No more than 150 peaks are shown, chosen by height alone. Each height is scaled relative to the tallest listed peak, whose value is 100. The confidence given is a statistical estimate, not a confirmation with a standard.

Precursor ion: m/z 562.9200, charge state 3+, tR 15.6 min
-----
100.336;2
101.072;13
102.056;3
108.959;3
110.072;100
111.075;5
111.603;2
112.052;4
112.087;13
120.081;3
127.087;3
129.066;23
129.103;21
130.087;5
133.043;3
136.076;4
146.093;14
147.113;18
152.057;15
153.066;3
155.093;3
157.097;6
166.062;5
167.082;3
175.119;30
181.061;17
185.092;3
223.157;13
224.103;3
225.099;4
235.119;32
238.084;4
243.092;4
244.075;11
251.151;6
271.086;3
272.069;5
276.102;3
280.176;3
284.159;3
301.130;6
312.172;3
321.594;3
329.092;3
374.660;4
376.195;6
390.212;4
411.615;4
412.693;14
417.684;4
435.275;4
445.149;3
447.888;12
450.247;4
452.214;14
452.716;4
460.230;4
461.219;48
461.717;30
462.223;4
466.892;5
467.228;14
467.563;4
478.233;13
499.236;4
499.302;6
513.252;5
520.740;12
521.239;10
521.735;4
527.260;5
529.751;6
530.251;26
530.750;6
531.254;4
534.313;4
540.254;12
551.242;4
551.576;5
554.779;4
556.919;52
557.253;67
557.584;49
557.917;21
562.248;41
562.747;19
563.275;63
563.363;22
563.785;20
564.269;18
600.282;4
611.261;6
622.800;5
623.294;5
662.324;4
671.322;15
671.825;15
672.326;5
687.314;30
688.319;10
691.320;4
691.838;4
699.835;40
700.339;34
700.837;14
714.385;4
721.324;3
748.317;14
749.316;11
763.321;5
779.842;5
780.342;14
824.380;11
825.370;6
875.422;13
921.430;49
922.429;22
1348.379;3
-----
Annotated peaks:
  175.119 y1
  376.195 y3
  513.252 y4
  600.282 y5
  687.314 y6
  824.380 y7
  412.693 y7++
  921.430 y8
  461.219 y8++
  529.751 y9++
  622.800 y11++
  671.322 y12++
  447.888 y12+++
  699.835 y13++
  466.892 y13+++
  779.842 y14++
  452.214 y8-H2O++
  520.740 y9-H2O++
  662.324 y12-H2O++
  691.320 y13-NH3++
  271.086 b2-H2O
  272.069 b2-NH3
  329.092 b3-NH3
  611.261 b6-H2O
  748.317 b7-H2O
  374.660 b7-H2O++
  101.072 a1
  556.919 p-H2O+++
  557.253 p-NH3+++
  157.097 int. PS-CO
  167.082 int. PS-H2O
  185.092 int. PS
  225.099 int. HS
  235.119 int. HP
  284.159 int. PSV
  110.072 immonium H
  112.087 immonium R-NH3
  133.043 immonium C(cam)
  111.075 immonium H isotope
  452.716 y8-H2O++ isotope
  461.717 y8++ isotope
  462.223 y8++ 2nd isotope
  521.239 y9-H2O++ isotope
  521.735 y9-H2O++ 2nd isotope
  557.584 p-NH3+++ isotope
  557.917 p-NH3+++ 2nd isotope
  671.825 y12++ isotope
  672.326 y12++ 2nd isotope
  688.319 y6 isotope
  700.339 y13++ isotope
  700.837 y13++ 2nd isotope
  749.316 b7-H2O isotope
  922.429 y8 isotope
Best match: QC(+57.02)GPSVHPHSSHSNR (secure, 99%)
Chemical formula: C67H103N27O23S; Calculated monoisotopic mass: 1685.7441 Da; Backbone bonds with an ion: 12 of 14; Protein's organism: Homo sapiens; Measured neutral mass: 1685.738 Da; Order not shown by the fragments: S5-V6, S13-N14

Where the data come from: Source species: Homo sapiens. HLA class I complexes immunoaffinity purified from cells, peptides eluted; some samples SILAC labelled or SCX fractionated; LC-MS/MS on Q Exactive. Recorded for this sample: material: cells; extract: HLA class I bound peptides (immunoprecipitation); fraction: SCX fraction 3. Fragmentation mode: HCD.